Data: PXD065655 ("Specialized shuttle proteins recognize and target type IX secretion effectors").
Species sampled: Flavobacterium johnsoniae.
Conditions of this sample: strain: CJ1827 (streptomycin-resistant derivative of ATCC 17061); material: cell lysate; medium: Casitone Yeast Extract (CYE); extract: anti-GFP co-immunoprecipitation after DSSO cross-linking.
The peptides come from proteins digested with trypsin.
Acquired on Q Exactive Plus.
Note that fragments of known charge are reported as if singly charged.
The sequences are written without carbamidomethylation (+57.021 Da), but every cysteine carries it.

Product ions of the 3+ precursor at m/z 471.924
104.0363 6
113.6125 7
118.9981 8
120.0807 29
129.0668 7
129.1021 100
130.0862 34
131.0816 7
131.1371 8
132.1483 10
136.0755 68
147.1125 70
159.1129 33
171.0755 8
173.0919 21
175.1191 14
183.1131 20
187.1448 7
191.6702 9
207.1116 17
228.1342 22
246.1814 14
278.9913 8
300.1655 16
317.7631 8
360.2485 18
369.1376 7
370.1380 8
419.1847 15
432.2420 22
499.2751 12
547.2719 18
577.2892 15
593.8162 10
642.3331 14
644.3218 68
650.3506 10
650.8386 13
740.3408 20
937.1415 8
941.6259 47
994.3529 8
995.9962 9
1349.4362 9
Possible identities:
#1 LNTAEIKPN(+0.98)GEVK, 0.99
PTMs: deamidation on N9; Calculated mass: 1412.7511 Da; Share of listed intensity explained: 44%; Cleavages seen: 8 of 12; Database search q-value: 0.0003; Source protein: Candidate beta-glycosidase Glycoside hydrolase family 3 (Fjoh_2042, A5FI94); Protein's organism: Flavobacterium johnsoniae; Measured neutral mass: 1412.750 Da
Peak annotations: y1-H2O (129.1021) | y1-NH3 (130.0862) | y1 (147.1125) | b2 (228.1342) | y2 (246.1814) | y4 (432.2420) | y5 (547.2719) | y11^2+ (593.8162) | b6 (642.3331) | y6 (644.3218) | y12^2+ (650.8386)